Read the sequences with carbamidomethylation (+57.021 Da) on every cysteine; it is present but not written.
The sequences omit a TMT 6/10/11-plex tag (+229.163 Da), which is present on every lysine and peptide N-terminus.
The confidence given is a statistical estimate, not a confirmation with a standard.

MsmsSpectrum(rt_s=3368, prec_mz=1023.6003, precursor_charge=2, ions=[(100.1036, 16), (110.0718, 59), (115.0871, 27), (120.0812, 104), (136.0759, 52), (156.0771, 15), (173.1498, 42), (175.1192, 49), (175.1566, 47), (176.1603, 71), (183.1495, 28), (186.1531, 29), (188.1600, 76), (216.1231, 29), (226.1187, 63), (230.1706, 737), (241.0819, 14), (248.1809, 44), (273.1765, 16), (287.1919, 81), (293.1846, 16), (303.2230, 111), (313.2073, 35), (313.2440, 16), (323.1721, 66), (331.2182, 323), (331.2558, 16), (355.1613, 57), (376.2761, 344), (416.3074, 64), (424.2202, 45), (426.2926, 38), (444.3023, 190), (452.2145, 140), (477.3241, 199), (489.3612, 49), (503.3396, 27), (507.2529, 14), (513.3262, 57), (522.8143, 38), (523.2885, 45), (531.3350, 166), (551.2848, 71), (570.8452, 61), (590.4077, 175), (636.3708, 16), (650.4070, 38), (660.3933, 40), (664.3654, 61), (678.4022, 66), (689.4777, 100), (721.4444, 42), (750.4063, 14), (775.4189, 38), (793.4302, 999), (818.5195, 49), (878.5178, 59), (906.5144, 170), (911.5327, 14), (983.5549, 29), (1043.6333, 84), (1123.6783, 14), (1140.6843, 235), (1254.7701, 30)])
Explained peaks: 376.2761 y_1, 477.3241 y_2, 590.4077 y_3, 689.4777 y_4, 818.5195 y_5, 1043.6333 y_7, 1140.6843 y_8, 570.8452 y_8^2, 331.2182 b_1, 444.3023 b_2, 531.3350 b_3, 678.4022 b_4, 793.4302 b_5, 906.5144 b_6, 426.2926 b_2-H2O, 513.3262 b_3-H2O, 660.3933 b_4-H2O, 775.4189 b_5-H2O, 303.2230 a_1, 416.3074 a_2, 503.3396 a_3, 650.4070 a_4, 878.5178 a_6, 226.1187 int. PQ, 323.1721 int. PPQ, 355.1613 int. PQE, 452.2145 int. PPQE, 551.2848 int. PPQEV, 664.3654 int. PPQEVL, 120.0812 Imm-F, 230.1706 tag ion
Candidates:
1) TISFDIPPQEVLTK [very high, 99%]
Formula: C89[13C]8H158N18[15N]2O27
Calculated mass: 2045.1814 Da
Precursor error: +2.3 ppm
Cleavages seen: 12 of 13
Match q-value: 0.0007
From protein: Stomatin (Stom, P54116)
Protein positions: 98-111
Species: Mus musculus
Stretches of unproven order: P8-Q9

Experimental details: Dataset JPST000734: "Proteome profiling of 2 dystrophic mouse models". The analysed material came from Mus musculus. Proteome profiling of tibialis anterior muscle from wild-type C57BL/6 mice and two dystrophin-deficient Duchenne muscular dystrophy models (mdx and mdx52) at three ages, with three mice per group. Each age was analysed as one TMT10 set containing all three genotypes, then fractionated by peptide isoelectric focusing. Recorded for this sample: strain: C57BL/6 background; material: tibialis anterior muscle; health: mixed: healthy and Duchenne muscular dystrophy models; multiplexed genotypes: wild type, mdx, mdx52 (3 mice each); fraction: IEF fraction 39. Digestion protease: trypsin. Data were collected with HCD fragmentation on Q Exactive.